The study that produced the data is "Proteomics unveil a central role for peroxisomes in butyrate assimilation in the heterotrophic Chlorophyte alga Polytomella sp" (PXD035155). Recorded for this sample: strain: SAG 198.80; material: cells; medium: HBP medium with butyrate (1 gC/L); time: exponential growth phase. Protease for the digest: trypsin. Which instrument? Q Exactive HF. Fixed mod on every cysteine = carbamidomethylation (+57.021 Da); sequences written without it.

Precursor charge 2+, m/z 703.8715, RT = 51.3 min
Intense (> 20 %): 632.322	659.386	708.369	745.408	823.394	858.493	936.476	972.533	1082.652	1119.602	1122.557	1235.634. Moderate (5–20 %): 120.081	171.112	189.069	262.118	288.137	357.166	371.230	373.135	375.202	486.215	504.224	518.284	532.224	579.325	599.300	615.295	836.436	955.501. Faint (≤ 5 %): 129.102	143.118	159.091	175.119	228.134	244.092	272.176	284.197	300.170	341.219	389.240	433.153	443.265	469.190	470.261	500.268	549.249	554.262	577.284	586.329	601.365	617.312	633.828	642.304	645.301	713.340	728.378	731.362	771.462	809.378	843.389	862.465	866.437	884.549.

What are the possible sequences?
MGVFNIINEELK (confidence 0.99)

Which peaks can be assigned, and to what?
immonium F at 120.081; y1-H2O at 129.102; b2 at 189.069; b3 at 288.137; int(NII) at 341.219; y3-H2O at 371.230; int(NEE) at 373.135; int(FNI) at 375.202; y3 at 389.240; int(IINE) at 470.261; int(INEE) at 486.215; y4-H2O at 500.268; y4 at 518.284; b5-NH3 at 532.224; b5 at 549.249; y5-NH3 at 615.295; y5 at 632.322; b6-NH3 at 645.301; y6-NH3 at 728.378; y6 at 745.408; y7 at 858.493; y8-NH3 at 955.501; y8 at 972.533; y9 at 1119.602

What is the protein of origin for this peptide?
Uncharacterized protein (PPAR00522_LOCUS8147, A0A6U0UXS4, Polytomella parva), residues 84 to 95.

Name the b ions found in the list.
b2, b3 and b5.